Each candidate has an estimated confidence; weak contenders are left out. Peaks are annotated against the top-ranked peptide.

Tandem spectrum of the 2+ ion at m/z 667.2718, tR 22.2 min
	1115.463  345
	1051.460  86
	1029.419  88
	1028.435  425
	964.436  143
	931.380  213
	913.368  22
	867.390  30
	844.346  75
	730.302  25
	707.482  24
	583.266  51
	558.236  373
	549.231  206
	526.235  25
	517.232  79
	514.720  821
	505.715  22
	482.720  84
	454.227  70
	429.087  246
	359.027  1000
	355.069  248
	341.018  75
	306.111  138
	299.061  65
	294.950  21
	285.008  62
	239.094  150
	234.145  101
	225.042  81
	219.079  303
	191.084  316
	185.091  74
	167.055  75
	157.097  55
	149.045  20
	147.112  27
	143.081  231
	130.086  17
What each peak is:
147.11 → y1
234.15 → y2
454.23 → y4
583.27 → y5
730.30 → y6
844.35 → y7
931.38 → y8
1028.44 → y9
514.72 → y9++
1115.46 → y10
558.24 → y10++
219.08 → b2
306.11 → b3
130.09 → y1-NH3
913.37 → y8-H2O
964.44 → y9-CH4SO
482.72 → y9-CH4SO++
505.72 → y9-H2O++
1051.46 → y10-CH4SO
526.24 → y10-CH4SO++
549.23 → y10-H2O++
191.08 → a2
157.10 → internal-SP-CO
185.09 → internal-SP
Candidate sequences:
* SMSPSNM[Oxidation]EGYSK, very high, 99%
PTMs: oxidation on M7; Chemical formula: C53H84N14O22S2; Calculated monoisotopic mass: 1332.5326 Da; Backbone bonds with an ion: 9 of 11; From protein: Coxsackievirus and adenovirus receptor (CXADR, P78310); Organism: Homo sapiens; Observed mass: 1332.529 Da; Order not fixed by the main ion series: S1-M2, G9-Y10

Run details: Species of origin: Homo sapiens. MS/MS fragmentation: HCD.